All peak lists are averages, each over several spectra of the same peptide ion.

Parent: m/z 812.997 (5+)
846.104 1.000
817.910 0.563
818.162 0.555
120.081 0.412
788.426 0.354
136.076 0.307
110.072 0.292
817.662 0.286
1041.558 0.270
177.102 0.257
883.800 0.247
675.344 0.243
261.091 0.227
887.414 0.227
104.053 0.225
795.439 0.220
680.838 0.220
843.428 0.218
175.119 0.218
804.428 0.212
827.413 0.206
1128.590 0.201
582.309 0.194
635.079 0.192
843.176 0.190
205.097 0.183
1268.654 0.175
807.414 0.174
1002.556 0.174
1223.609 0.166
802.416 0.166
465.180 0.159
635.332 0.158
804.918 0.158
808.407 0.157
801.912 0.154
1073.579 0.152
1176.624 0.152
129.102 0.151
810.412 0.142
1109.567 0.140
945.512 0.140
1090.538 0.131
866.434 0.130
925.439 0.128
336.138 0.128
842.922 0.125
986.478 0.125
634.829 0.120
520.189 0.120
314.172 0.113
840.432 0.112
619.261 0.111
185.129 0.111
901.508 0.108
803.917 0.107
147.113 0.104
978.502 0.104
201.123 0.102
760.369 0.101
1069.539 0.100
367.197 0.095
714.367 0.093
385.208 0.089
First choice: GFMEVETPM[Oxidation]M[Oxidation]QVIPGGAAARPFITHHNALDLDMYLR, 60%; alternatively GFMEVETPM[Oxidation]MQVIPGGASARPFITHHNALDLDMYLR, 25%; alternatively other, 15%
The fragments do not clearly separate these candidates.
Labelled peaks (top candidate):
| m/z | ion |
|---|---|
| 175.119 | y1 |
| 582.309 | y4 |
| 810.412 | y6 |
| 925.439 | y7 |
| 1109.567 | y9 |
| 1223.609 | y10 |
| 680.838 | y11++ |
| 978.502 | y16++ |
| 1268.654 | y23++ |
| 846.104 | y23+++ |
| 883.800 | y24+++ |
| 205.097 | b2 |
| 336.138 | b3 |
| 465.180 | b4 |
| 177.102 | a2 |
| 520.189 | internal PM[Oxidation]M[Oxidation]Q |
| 619.261 | internal PM[Oxidation]M[Oxidation]QV |
| 104.053 | immonium M |
| 110.072 | immonium H |
| 120.081 | immonium F |
| 136.076 | immonium Y |

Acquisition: The sample was taken from Escherichia coli. Fragmentation technique: HCD.